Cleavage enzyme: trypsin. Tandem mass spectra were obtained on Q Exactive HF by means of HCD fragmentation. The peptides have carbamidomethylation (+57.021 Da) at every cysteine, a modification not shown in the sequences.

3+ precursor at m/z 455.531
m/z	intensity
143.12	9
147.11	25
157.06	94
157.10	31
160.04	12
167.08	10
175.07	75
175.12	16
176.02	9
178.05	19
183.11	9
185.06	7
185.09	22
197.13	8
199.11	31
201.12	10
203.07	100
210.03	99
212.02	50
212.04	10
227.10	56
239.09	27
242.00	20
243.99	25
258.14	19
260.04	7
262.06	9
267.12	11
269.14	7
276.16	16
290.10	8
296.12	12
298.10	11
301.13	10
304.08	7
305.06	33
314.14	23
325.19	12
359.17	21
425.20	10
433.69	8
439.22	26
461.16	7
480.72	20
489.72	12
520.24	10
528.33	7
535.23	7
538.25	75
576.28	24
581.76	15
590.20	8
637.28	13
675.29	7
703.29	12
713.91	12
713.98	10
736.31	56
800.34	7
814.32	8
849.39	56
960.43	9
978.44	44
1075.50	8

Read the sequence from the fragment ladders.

Precursor record: m/z 455.531 | charge 3+ | neutral mass 1363.571 Da.

Start at 19.018 (water plus a proton) and follow the y series from the C-terminus:
y1 147.11: +128.09 = K
y2 276.16: +129.05 = E
y3 439.22: +163.06 = Y
y4 576.28: +137.06 = H
y5 736.31: +160.03 = C(+57.02)
y6 849.39: +113.08 = L/I
y7 978.44: +129.05 = E
y8 1075.50: +97.06 = P
The whole peptide (MH+) lies 289.08 above the last y ion, matching perhaps C(+57.02) + E (order unknown)

b ions read from the N-terminal end; the starting point is a proton (1.007):
b2 203.07: +202.06 = perhaps A + M, or D + S (order unknown)
b3 290.10: +87.03 = S

Together the steps give <202.06>SPELCHYEK, with each open stretch written as its mass. L = Leu or Ile.

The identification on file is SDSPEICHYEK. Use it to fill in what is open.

Gap 202.06 -> SD (202.059)
Peptide mass: 1363.571 Da (calculated).

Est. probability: 99%
Peak assignments: y1 +K (147.11); y2 +E (276.16); y3 +Y (439.22); y4 +H (576.28); y5 +C (736.31); y6 +I (849.39); y6(2+) (425.20); y7 +E (978.44); y7(2+) (489.72); y8 +P (1075.50); y8(2+) (538.25); y8(3+) (359.17); y9(2+) +S (581.76); b2 +SD (203.07); b3 +S (290.10); y2-18 (258.14); y7-18 (960.43); y7-18(2+) (480.72); b2-18 (185.06); a2 (175.07); internal SP-28 (157.10); internal SP-18 (167.08); internal SP (185.09); internal PE-28 (199.11); internal PE (227.10); internal SPE-18 (296.12); internal CH (298.10); internal HY (301.13); internal SPE (314.14); internal CHY (461.16); internal CHYE (590.20); internal PEICH (637.28); internal PEICHY (800.34)